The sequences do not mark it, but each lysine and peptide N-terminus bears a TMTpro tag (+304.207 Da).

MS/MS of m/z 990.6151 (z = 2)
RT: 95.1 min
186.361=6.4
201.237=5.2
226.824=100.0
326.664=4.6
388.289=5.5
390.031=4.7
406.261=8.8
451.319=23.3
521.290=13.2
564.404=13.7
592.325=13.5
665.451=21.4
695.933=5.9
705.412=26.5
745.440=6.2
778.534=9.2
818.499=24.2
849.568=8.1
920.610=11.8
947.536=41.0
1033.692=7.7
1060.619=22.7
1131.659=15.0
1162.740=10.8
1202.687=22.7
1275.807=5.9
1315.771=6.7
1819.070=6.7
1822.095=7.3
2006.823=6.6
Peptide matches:
- TDALLEIAAITLK: very high
Calculated monoisotopic mass: 1979.2164 Da | Intensity explained: 66% | Precursor neutral mass: 1979.216 Da | Order taken from the database: none
Assignments: 451.32 is y1 | 564.40 is y2 | 665.45 is y3 | 778.53 is y4 | 849.57 is y5 | 920.61 is y6 | 1033.69 is y7 | 1162.74 is y8 | 1275.81 is y9 | 406.26 is b1 | 521.29 is b2 | 592.33 is b3 | 705.41 is b4 | 818.50 is b5 | 947.54 is b6 | 1060.62 is b7 | 1131.66 is b8 | 1202.69 is b9 | 1315.77 is b10

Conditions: Cleavage enzyme: trypsin. Mass spectrometer used: Orbitrap Fusion Lumos.